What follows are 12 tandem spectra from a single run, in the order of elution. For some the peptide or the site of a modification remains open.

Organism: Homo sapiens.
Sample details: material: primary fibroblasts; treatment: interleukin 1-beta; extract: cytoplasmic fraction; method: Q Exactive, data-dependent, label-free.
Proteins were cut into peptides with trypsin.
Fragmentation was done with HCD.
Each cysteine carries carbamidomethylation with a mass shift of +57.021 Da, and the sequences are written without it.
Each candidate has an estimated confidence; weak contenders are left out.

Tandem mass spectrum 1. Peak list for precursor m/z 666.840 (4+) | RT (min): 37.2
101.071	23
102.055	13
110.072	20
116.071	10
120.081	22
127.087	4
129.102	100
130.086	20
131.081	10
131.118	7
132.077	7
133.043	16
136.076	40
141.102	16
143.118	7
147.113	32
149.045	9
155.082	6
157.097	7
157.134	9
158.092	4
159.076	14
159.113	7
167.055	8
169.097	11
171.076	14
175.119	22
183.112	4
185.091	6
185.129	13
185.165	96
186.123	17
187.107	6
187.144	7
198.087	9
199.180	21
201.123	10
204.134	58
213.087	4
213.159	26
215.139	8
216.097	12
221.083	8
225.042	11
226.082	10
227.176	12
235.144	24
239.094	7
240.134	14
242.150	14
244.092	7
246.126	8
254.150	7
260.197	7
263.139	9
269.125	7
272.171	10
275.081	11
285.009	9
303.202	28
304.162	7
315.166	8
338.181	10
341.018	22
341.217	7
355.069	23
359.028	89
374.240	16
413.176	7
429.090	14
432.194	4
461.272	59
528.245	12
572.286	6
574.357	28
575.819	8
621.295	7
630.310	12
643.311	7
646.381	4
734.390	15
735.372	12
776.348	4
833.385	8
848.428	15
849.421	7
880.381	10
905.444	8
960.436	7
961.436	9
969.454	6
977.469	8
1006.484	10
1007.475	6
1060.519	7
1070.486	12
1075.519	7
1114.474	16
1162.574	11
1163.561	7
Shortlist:
* VIQSADSKTKENVNATENCISAVGK with an M+1 precursor	very likely
Modifications: only the fixed ones
Intensity explained: 41%
Backbone bonds with an ion: 11 of 24
Taxon: Homo sapiens
Annotation: {"147.113": "y1+", "204.134": "y2+", "303.202": "y3+", "374.240": "y4+", "461.272": "y5+", "574.357": "y6+", "734.390": "y7+", "848.428": "y8+", "977.469": "y9+", "213.159": "b2+", "341.217": "b3+", "129.102": "y1-H2O+", "130.086": "y1-NH3+", "186.123": "y2-H2O+", "187.107": "y2-NH3+", "960.436": "y9-NH3+", "185.165": "a2+", "315.166": "SAVG internal", "432.194": "CISA internal", "101.071": "immonium Q", "102.055": "immonium E", "133.043": "immonium C(cam)", "961.436": "y9-NH3+ M+1"}

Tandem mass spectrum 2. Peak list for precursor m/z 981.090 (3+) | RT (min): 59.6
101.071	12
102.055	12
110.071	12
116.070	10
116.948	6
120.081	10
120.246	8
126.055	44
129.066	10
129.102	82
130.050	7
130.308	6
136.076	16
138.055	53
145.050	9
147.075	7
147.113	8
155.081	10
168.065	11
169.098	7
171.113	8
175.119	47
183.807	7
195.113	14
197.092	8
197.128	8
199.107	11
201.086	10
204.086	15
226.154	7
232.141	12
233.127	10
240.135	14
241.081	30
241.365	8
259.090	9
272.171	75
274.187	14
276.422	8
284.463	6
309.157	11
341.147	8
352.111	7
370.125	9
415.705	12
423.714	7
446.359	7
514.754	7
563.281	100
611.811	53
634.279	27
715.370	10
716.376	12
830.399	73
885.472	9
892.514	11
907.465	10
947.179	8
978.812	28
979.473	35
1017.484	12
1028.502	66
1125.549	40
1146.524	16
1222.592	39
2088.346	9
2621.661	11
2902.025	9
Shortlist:
* KWEN(+0.98)EEEEEEEEQPPPTPVSGEEGR	toss-up
* KWENEEEEEEEEQ(+0.98)PPPTPVSGEEGR	long shot
* KWENEEEEEEEEQPPPTPVSGEEGR with an M+1 precursor	long shot
Taxon: Homo sapiens
Annotation for the first candidate: {"175.119": "y1+", "232.141": "y2+", "634.279": "y6+", "830.399": "y8+", "415.705": "y8++", "1028.502": "y10+", "514.754": "y10++", "1125.549": "y11+", "563.281": "y11++", "611.811": "y12++", "101.071": "immonium Q", "102.055": "immonium E"}

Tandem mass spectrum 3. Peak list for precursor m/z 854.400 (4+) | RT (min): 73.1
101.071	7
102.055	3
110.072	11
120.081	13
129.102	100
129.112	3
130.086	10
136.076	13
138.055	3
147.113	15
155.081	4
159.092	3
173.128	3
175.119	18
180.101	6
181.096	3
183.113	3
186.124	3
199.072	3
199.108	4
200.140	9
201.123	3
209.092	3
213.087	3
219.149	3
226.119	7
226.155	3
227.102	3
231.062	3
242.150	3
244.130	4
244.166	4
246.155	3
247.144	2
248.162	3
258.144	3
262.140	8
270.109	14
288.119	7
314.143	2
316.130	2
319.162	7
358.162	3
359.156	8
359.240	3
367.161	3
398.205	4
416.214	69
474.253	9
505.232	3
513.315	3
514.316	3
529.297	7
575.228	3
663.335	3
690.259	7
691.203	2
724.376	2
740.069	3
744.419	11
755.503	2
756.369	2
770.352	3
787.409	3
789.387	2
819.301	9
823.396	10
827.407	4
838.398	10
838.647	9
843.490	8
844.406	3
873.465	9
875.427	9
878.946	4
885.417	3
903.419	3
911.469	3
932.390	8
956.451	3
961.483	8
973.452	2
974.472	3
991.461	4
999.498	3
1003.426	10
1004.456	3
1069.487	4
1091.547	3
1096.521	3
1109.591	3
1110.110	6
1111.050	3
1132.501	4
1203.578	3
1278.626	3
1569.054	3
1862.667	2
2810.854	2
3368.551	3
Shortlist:
* KDDTDDEIAKYDGKWEVEEM(+15.99)KESKLPGDK	near certain
Modifications: oxidation on M20
Intensity explained: 56%
Backbone bonds with an ion: 15 of 28
Taxon: Homo sapiens
Annotation: {"147.113": "y1+", "262.140": "y2+", "319.162": "y3+", "416.214": "y4+", "529.297": "y5+", "744.419": "y7+", "873.465": "y8+", "244.130": "b2+", "359.156": "b3+", "575.228": "b5+", "288.119": "b5++", "690.259": "b6+", "819.301": "b7+", "932.390": "b8+", "1003.426": "b9+", "1069.487": "b18++", "129.102": "y1-H2O+", "130.086": "y1-NH3+", "398.205": "y4-H2O+", "226.119": "b2-H2O+", "227.102": "b2-NH3+", "838.398": "precursor-CH4SO++++", "270.109": "PGD internal", "358.162": "DEI internal", "102.055": "immonium E", "136.076": "immonium Y", "159.092": "immonium W", "838.647": "precursor-CH4SO++++ M+1"}

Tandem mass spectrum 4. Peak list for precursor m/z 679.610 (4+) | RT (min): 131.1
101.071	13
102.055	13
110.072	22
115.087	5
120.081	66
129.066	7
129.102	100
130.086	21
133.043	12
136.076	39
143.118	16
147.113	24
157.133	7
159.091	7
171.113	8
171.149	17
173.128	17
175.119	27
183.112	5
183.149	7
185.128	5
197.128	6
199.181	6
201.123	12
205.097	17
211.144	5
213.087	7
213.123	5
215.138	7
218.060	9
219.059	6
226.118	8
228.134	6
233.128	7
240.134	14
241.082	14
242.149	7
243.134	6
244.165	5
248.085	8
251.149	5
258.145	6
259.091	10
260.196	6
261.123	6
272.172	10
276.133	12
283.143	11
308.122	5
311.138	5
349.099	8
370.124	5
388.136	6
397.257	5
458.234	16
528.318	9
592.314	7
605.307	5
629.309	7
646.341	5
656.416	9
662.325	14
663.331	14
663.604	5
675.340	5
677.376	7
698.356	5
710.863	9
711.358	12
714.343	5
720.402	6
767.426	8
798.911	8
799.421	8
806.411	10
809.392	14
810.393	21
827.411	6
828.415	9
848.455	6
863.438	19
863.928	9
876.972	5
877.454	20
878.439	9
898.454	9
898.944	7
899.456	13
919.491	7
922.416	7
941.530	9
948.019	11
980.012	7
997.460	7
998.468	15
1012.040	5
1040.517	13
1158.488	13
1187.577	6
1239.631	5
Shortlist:
* KEEELQAALARVEEEAAQKNM(+15.99)ALK	very likely
Modifications: oxidation on M21
Intensity explained: 30%
Backbone bonds with an ion: 13 of 23
Taxon: Homo sapiens
Annotation: {"147.113": "y1+", "260.196": "y2+", "592.314": "y5+", "720.402": "y6+", "848.455": "y7+", "919.491": "y8+", "980.012": "y18++", "258.145": "b2+", "629.309": "b5+", "828.415": "b7+", "899.456": "b8+", "798.911": "b14++", "863.438": "b15++", "898.944": "b16++", "129.102": "y1-H2O+", "130.086": "y1-NH3+", "948.019": "y18-CH4SO++", "240.134": "b2-H2O+", "810.393": "b7-H2O+", "663.604": "precursor-CH4SO++++", "675.340": "precursor-NH3++++", "101.071": "immonium Q", "102.055": "immonium E"}

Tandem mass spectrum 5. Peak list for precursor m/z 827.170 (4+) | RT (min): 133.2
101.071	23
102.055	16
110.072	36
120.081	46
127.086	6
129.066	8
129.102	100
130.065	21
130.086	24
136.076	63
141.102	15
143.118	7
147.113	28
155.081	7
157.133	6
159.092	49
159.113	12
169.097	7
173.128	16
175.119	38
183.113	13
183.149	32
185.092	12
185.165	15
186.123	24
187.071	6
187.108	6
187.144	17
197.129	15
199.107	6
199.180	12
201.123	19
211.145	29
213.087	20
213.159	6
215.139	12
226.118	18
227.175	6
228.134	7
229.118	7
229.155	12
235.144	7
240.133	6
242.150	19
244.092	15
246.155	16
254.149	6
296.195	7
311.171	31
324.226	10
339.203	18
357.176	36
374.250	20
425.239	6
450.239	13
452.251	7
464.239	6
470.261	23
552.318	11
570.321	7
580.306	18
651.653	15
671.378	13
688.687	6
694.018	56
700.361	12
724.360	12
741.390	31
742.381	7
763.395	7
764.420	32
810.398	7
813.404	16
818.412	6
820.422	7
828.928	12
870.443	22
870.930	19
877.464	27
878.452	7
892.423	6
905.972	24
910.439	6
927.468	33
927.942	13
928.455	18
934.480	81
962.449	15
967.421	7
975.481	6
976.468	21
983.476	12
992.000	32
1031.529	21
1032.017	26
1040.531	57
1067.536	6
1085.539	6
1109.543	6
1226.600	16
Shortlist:
* KIDAAQNWLADPN(+0.98)GGPEGEEQIRGALAEARK	very likely
Modifications: deamidation on N13
Intensity explained: 44%
Backbone bonds with an ion: 12 of 30
Taxon: Homo sapiens
Annotation: {"147.113": "y1+", "374.250": "y3+", "671.378": "y12++", "764.420": "y14++", "828.928": "y15++", "877.464": "y16++", "905.972": "y17++", "934.480": "y18++", "992.000": "y19++", "1040.531": "y20++", "694.018": "y20+++", "741.390": "b7+", "927.468": "b8+", "464.239": "b8++", "1226.600": "b11+", "129.102": "y1-H2O+", "130.086": "y1-NH3+", "820.422": "y15-NH3++", "983.476": "y19-NH3++", "1031.529": "y20-H2O++", "1032.017": "y20-NH3++", "339.203": "b3-H2O+", "724.360": "b7-NH3+", "910.439": "b8-NH3+", "242.150": "GAL internal", "101.071": "immonium Q", "102.055": "immonium E", "159.092": "immonium W"}

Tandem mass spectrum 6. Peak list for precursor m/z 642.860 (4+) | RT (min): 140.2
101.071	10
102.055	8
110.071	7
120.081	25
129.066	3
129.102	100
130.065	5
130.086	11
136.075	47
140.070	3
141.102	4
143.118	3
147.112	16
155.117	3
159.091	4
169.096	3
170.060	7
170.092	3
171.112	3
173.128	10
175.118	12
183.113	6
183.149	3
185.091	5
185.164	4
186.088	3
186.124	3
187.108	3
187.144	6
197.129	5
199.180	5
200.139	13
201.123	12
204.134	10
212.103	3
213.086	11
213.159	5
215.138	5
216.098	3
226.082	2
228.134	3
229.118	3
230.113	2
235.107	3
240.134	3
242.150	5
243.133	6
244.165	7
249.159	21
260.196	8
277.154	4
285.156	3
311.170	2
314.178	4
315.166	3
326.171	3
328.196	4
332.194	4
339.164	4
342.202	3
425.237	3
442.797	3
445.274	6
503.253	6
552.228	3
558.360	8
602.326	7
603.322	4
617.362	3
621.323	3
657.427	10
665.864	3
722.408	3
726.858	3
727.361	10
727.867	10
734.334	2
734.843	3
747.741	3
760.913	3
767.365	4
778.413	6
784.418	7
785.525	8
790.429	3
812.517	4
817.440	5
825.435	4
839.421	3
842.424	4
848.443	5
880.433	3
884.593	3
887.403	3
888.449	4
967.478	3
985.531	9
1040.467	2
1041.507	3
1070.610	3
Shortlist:
* AKQTLENERGELANEVKVLLQGK with an M+1 precursor	very likely
Modifications: none
Intensity explained: 35%
Backbone bonds with an ion: 10 of 22
Taxon: Homo sapiens
Annotation: {"147.112": "y1+", "204.134": "y2+", "332.194": "y3+", "445.274": "y4+", "558.360": "y5+", "657.427": "y6+", "785.525": "y7+", "884.593": "y8+", "442.797": "y8++", "200.139": "b2+", "328.196": "b3+", "842.424": "b15++", "129.102": "y1-H2O+", "130.086": "y1-NH3+", "186.124": "y2-H2O+", "187.108": "y2-NH3+", "315.166": "y3-NH3+", "183.113": "b2-NH3+", "311.170": "b3-NH3+", "101.071": "immonium Q", "102.055": "immonium E"}

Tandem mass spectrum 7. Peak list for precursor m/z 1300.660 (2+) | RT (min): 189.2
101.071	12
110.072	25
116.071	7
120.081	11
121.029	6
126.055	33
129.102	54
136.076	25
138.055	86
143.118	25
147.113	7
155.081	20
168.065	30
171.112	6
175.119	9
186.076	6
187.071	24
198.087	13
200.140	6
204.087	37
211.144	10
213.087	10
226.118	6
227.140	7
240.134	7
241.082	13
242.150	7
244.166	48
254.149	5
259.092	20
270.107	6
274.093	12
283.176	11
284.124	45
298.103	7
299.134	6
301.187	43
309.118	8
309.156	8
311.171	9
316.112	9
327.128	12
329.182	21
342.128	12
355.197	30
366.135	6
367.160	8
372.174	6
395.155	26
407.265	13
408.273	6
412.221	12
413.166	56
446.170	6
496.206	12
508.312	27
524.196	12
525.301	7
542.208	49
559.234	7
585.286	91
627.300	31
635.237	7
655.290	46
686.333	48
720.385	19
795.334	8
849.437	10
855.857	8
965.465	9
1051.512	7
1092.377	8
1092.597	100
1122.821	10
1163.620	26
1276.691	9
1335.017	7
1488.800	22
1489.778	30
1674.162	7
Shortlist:
* GTGLQPGEEELPDIAPPLVTPDEPK with an M+1 precursor	very likely
Modifications: none
Intensity explained: 51%
Backbone bonds with an ion: 9 of 24
Taxon: Homo sapiens
Annotation: {"147.113": "y1+", "244.166": "y2+", "585.286": "y5+", "686.333": "y6+", "1092.597": "y10+", "1163.620": "y11+", "1276.691": "y12+", "1488.800": "y14+", "329.182": "b4+", "129.102": "y1-H2O+", "227.140": "y2-NH3+", "355.197": "y3-H2O+", "198.087": "b3-H2O+", "311.171": "b4-H2O+", "301.187": "a4+", "284.124": "PGE internal", "298.103": "GEE-H2O internal", "316.112": "GEE internal", "342.128": "PDE internal", "372.174": "EEL internal", "407.265": "PPLV internal", "413.166": "PGEE internal", "508.312": "PPLVT internal", "542.208": "PGEEE internal", "655.290": "PGEEEL internal", "101.071": "immonium Q"}

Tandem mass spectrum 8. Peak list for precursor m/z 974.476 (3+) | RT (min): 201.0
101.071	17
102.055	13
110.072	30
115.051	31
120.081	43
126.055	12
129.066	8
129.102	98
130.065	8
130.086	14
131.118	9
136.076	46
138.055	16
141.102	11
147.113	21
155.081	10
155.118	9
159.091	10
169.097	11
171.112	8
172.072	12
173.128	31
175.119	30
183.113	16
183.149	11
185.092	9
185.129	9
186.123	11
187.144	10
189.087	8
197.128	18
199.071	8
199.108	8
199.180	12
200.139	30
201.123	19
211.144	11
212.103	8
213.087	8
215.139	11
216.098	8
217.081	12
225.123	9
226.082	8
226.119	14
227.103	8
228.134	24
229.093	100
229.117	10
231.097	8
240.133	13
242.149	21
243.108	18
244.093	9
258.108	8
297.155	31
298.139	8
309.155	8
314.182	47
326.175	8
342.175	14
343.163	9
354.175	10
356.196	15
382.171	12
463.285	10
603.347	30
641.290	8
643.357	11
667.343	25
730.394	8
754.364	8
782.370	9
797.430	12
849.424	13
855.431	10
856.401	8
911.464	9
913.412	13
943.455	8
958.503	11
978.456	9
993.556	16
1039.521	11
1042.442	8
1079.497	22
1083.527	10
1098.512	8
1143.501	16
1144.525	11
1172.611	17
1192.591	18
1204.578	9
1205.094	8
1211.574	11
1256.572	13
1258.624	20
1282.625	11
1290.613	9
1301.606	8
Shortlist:
* GGNIGDGGGAADRVINQILTEMDGM(+15.99)STKK	near certain
Modifications: oxidation on M25
Intensity explained: 44%
Backbone bonds with an ion: 14 of 28
Taxon: Homo sapiens
Annotation: {"147.113": "y1+", "463.285": "y4+", "667.343": "y6+", "782.370": "y7+", "913.412": "y8+", "1042.442": "y9+", "1143.501": "y10+", "1256.572": "y11+", "1083.527": "y19++", "1204.578": "y23++", "1290.613": "y25++", "115.051": "b2+", "229.093": "b3+", "342.175": "b4+", "1098.512": "b13+", "129.102": "y1-H2O+", "130.086": "y1-NH3+", "297.155": "y5-NH3++", "603.347": "y6-CH4SO+", "978.456": "y9-CH4SO+", "1079.497": "y10-CH4SO+", "1192.591": "y11-CH4SO+", "1039.521": "y18-NH3++", "1258.624": "y25-CH4SO++", "382.171": "b5-NH3+", "314.182": "a4+", "172.072": "GGG internal", "243.108": "GGGA internal", "258.108": "AAD internal", "343.163": "IGDG internal", "101.071": "immonium Q", "102.055": "immonium E"}

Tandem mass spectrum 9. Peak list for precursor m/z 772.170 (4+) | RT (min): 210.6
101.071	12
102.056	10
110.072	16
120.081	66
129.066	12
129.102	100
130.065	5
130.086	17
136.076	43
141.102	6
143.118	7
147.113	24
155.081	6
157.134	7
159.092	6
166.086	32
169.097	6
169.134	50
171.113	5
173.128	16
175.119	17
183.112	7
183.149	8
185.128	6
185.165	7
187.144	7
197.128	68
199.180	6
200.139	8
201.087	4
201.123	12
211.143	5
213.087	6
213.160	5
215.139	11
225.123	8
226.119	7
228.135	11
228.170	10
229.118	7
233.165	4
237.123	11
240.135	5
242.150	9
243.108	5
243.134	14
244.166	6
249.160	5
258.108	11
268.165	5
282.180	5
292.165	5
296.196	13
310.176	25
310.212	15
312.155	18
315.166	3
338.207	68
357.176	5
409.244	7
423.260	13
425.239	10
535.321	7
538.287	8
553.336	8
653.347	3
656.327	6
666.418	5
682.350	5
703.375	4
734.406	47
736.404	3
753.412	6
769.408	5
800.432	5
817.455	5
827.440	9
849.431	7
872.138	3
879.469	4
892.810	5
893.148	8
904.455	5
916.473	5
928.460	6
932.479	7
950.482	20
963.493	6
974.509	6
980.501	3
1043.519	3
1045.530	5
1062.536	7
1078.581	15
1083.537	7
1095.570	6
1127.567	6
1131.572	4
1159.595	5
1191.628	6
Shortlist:
* QILAPVVKEIMDDKSLNIKTDPVDIYK	very likely
Modifications: none
Intensity explained: 45%
Backbone bonds with an ion: 14 of 26
Taxon: Homo sapiens
Annotation: {"147.113": "y1+", "310.176": "y2+", "423.260": "y3+", "538.287": "y4+", "734.406": "y6+", "849.431": "y7+", "950.482": "y8+", "1078.581": "y9+", "653.347": "y11++", "753.412": "y13++", "817.455": "y14++", "932.479": "y16++", "703.375": "y18+++", "242.150": "b2+", "129.102": "y1-H2O+", "130.086": "y1-NH3+", "292.165": "y2-H2O+", "1045.530": "y18-H2O++", "225.123": "b2-NH3+", "338.207": "b3-NH3+", "409.244": "b4-NH3+", "101.071": "a1+", "268.165": "APV internal", "282.180": "LAP internal", "296.196": "PVV internal", "312.155": "DPV internal", "315.166": "SLN internal", "425.239": "PVDI internal", "553.336": "PVVKE internal", "666.418": "PVVKEI internal", "102.056": "immonium E", "136.076": "immonium Y"}

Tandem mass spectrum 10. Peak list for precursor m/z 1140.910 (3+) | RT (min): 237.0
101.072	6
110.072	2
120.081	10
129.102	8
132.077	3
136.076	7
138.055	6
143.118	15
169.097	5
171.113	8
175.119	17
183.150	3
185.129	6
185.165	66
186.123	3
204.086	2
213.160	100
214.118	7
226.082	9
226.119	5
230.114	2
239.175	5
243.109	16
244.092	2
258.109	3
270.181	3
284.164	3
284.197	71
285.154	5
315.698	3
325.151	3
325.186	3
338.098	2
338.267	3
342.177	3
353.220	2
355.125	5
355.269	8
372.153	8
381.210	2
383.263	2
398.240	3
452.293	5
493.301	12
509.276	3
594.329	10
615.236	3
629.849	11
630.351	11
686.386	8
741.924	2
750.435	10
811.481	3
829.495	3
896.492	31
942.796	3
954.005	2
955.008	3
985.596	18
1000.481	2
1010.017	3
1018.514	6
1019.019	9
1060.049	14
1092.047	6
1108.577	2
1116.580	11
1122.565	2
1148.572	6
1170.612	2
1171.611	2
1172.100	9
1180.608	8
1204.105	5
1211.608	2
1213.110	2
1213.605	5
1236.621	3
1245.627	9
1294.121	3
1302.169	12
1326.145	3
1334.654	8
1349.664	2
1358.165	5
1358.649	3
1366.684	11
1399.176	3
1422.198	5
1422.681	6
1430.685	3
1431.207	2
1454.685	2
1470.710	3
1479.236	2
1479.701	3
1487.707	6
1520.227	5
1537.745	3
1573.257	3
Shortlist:
* VLAVNQENEQLM(+15.99)EDYEKLASDLLEWIRR	near certain
Modifications: oxidation on M12
Intensity explained: 70%
Backbone bonds with an ion: 15 of 27
Taxon: Homo sapiens
Annotation: {"175.119": "y1+", "315.698": "y4++", "985.596": "y7+", "493.301": "y7++", "594.329": "y9++", "629.849": "y10++", "686.386": "y11++", "750.435": "y12++", "896.492": "y14++", "954.005": "y15++", "1018.514": "y16++", "1092.047": "y17++", "1148.572": "y18++", "213.160": "b2+", "284.197": "b3+", "383.263": "b4+", "1170.612": "y9-NH3+", "741.924": "y12-NH3++", "1010.017": "y16-NH3++", "1060.049": "y17-CH4SO++", "1116.580": "y18-CH4SO++", "1204.105": "y19-NH3++", "185.165": "a2+", "355.269": "a4+", "143.118": "AV-CO internal", "171.113": "AV internal", "185.129": "LA internal", "186.123": "VN-CO internal", "214.118": "VN internal", "226.082": "EN-H2O internal", "230.114": "QE-CO internal", "243.109": "NQ internal", "244.092": "EN internal", "258.109": "QE internal", "285.154": "AVN internal", "342.177": "VNQ internal", "372.153": "NQE internal", "398.240": "LAVN internal", "101.072": "immonium Q", "136.076": "immonium Y", "630.351": "y10++ M+1", "1019.019": "y16++ M+1", "1171.611": "y9-NH3+ M+1"}

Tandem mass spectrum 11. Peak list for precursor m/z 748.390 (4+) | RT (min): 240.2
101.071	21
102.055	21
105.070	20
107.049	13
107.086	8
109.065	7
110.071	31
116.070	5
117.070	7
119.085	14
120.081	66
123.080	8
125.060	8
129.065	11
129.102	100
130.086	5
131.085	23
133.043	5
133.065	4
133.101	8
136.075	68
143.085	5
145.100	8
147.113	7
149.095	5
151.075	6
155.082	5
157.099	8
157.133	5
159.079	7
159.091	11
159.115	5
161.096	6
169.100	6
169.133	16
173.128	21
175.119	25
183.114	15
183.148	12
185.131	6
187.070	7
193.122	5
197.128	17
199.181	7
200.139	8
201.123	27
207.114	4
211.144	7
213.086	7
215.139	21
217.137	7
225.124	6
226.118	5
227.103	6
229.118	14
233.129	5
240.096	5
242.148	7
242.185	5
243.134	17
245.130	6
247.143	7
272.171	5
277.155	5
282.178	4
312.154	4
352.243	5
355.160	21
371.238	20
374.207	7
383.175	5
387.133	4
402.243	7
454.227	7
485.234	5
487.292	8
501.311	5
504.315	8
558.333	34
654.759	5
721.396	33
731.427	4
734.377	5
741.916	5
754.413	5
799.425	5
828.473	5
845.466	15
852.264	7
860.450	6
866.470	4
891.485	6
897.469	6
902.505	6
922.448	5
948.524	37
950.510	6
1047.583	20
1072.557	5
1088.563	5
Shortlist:
* LMEPIYLVEIQ(+0.98)CPEQVVGGIYGVLNR	toss-up
* LMEPIYLVEIQCPEQ(+0.98)VVGGIYGVLNR	long shot
* LMEPIYLVEIQCPEQVVGGIYGVLNR with an M+1 precursor	long shot
Taxon: Homo sapiens
Annotation for the first candidate: {"175.119": "y1+", "402.243": "y3+", "501.311": "y4+", "558.333": "y5+", "721.396": "y6+", "948.524": "y9+", "1047.583": "y10+", "245.130": "b2+", "860.450": "b7+", "1088.563": "b9+", "217.137": "a2+", "355.160": "PEQ internal", "374.207": "PIY internal", "387.133": "Q(+0.98)CP internal", "454.227": "PEQV internal", "487.292": "PIYL internal", "101.071": "immonium Q", "102.055": "immonium E", "133.043": "immonium C(cam)", "136.075": "immonium Y"}

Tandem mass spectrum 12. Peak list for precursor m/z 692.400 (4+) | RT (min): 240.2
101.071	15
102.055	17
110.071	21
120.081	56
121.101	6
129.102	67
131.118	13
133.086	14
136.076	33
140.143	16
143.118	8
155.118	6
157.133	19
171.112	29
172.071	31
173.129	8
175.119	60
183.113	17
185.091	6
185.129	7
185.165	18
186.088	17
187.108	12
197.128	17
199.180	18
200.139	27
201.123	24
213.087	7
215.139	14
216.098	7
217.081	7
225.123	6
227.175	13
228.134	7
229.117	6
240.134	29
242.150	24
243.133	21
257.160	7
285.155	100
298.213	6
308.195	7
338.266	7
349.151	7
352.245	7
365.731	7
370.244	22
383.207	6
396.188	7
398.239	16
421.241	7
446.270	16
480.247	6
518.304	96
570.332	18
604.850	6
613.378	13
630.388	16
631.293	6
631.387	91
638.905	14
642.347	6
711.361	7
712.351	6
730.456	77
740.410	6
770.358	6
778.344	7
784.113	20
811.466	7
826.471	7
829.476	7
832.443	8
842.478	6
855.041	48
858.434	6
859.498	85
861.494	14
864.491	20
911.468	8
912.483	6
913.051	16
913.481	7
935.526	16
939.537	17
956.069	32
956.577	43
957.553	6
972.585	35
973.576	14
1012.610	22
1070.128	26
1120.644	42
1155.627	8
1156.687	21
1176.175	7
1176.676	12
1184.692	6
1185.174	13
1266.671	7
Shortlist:
* IGNLQ(+0.98)TDLSDGLRLIALLEVLSQKR	likely
* IGNLQTDLSDGLRLIALLEVLSQKR with an M+1 precursor	long shot
Either deamidation, or the instrument picked a heavier isotope.
Taxon: Homo sapiens
Annotation for the first candidate: {"175.119": "y1+", "518.304": "y4+", "631.387": "y5+", "730.456": "y6+", "365.731": "y6++", "859.498": "y7+", "972.585": "y8+", "855.041": "y15++", "956.069": "y17++", "1012.610": "y18++", "1070.128": "y19++", "1120.644": "y20++", "1185.174": "y21++", "171.112": "b2+", "285.155": "b3+", "398.239": "b4+", "613.378": "y5-H2O+", "842.478": "y7-NH3+", "421.241": "y7-H2O++", "1176.175": "y21-H2O++", "832.443": "b16-H2O++", "143.118": "a2+", "257.160": "a3+", "370.244": "a4+", "157.133": "IA-CO internal", "172.071": "GN internal", "173.129": "LS-CO internal", "183.113": "LS-H2O internal", "185.129": "IA internal", "199.180": "LI-CO internal", "200.139": "NL-CO internal", "201.123": "LS internal", "215.139": "LQ(+0.98)-CO internal", "216.098": "SQ internal", "217.081": "TD internal", "227.175": "LI internal", "228.134": "NL internal", "229.117": "DL internal", "243.133": "LQ(+0.98) internal", "298.213": "LIA internal", "101.071": "immonium Q", "102.055": "immonium E", "956.577": "y17++ M+1", "1176.676": "y21-H2O++ M+1"}